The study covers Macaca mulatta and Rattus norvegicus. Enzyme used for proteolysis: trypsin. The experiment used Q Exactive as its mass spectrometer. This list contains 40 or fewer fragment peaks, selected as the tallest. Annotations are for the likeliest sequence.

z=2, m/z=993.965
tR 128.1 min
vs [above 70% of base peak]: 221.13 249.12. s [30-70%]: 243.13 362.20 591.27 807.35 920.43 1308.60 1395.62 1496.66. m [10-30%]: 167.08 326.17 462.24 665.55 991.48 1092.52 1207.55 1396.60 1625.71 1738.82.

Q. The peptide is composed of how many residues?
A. Number of residues: 17.

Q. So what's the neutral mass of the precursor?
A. 1985.915 Da, from (m/z − 1.00728) × 2.

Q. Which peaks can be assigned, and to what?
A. 462.24: y3+ +WEK; 591.27: y4+ +E; 807.35: y6+ +TN[Deamidated]; 920.43: y7+ +I; 991.48: y8+ +A; 1092.52: y9+ +T; 1207.55: y10+ +D; 1308.60: y11+ +T; 1395.62: y12+ +S; 1496.66: y13+ +T; 1625.71: y14+ +E; 1738.82: y15+ +L; 249.12: b2+ +TF; 362.20: b3+ +L; 221.13: a2+; 243.13: internal LE

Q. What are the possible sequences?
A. TFLETSTDTAITN[Deamidated]EWEK - 0.98

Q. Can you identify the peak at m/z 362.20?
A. The identity of the m/z 362.20 peak is b3+: the first 3 residues (TFL), charge 1+.

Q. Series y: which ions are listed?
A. y3, y4, y6, y7, y8, y9, y10, y11, y12, y13, y14 and y15.